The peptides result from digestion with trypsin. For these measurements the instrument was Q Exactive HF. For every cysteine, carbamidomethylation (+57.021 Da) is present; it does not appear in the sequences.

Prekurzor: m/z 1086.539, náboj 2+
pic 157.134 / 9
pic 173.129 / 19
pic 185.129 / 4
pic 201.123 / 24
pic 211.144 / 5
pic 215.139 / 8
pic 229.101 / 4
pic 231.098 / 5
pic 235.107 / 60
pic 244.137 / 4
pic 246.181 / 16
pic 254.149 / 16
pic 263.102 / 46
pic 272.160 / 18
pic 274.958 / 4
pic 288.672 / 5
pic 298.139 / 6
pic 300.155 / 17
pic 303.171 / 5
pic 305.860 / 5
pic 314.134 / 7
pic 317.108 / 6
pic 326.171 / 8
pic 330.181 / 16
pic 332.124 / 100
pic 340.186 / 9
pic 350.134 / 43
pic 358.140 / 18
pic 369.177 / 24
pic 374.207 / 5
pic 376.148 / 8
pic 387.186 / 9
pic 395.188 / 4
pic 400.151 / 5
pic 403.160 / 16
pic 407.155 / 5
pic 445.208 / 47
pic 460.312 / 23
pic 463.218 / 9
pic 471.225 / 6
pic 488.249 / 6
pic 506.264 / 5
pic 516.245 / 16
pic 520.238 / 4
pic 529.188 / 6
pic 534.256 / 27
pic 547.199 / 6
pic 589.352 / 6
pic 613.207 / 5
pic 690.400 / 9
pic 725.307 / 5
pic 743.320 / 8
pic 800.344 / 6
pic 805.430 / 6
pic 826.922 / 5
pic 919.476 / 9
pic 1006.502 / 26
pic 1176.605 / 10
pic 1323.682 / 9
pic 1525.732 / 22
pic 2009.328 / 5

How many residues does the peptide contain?
A total of 20 residues.

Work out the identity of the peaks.
246.181 y2 +VK
460.312 y4 +TI
589.352 y5 +E
690.400 y6 +T
805.430 y7 +D
919.476 y8 +N
1006.502 y9 +S
1176.605 y11 +GI
1323.682 y12 +F
1525.732 y14 +SD
263.102 b2 +DF
350.134 b3 +S
463.218 b4 +L
534.256 b5 +A
332.124 b3-18
445.208 b4-18
516.245 b5-18
235.107 a2
506.264 a5
157.134 LA-28 internal
173.129 SL-28 internal
185.129 LA internal
201.123 SL internal
215.139 TI internal
231.098 TE internal
254.149 SLA-18 internal
272.160 SLA internal
317.108 SND internal
387.186 AISD internal
407.155 SDFG internal

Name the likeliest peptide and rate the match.
DFSLAISDFGISNDTETIVK
Estimated confidence: confident, 99%

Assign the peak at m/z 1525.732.
What appears at m/z 1525.732 is y14, namely the last 14 residues (SDFGISNDTETIVK), charge 1+.